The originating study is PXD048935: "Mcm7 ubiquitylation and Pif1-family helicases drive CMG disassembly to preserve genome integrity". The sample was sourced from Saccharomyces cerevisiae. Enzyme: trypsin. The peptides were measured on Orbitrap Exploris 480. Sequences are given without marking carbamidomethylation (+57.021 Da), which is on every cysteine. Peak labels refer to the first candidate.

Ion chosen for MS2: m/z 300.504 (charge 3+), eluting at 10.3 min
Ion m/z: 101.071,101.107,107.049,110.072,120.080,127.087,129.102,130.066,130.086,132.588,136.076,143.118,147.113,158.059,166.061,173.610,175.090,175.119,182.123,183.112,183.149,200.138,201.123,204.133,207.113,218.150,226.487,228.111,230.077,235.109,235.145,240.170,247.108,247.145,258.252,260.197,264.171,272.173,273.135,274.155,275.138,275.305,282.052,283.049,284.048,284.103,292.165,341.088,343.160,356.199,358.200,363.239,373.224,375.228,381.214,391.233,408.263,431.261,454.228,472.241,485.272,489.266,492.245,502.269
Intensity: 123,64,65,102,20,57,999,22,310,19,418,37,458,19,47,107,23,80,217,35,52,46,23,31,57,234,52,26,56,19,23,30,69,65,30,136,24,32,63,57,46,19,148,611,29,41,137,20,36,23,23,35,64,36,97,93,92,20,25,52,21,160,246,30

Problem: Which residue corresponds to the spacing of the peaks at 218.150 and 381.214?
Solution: The residue mass of tyrosine (Y) is 163.063, which matches the gap of 163.064.

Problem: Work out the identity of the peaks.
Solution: y1 +K at 147.113, y2 +A at 218.150, y3 +Y at 381.214, b2 +KY at 292.165, b3 +V at 391.233, y1-H2O at 129.102, y1-NH3 at 130.086, y2-H2O at 200.138, y2-NH3 at 201.123, y4-NH3 at 492.245, b2-H2O at 274.155, b2-NH3 at 275.138, b3-H2O at 373.224, b4-NH3 at 502.269, a1 at 101.107, a2 at 264.171, a3 at 363.239, immonium Q at 101.071, immonium Y at 136.076

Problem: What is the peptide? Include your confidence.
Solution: KYVQYAK
How sure: high

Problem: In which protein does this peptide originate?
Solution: DNA replication licensing factor MCM3 (MCM3, P24279), residues 658 to 664.

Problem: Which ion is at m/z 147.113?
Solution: m/z 147.113 is assigned as y1, that is, the last residue (K), charge 1+.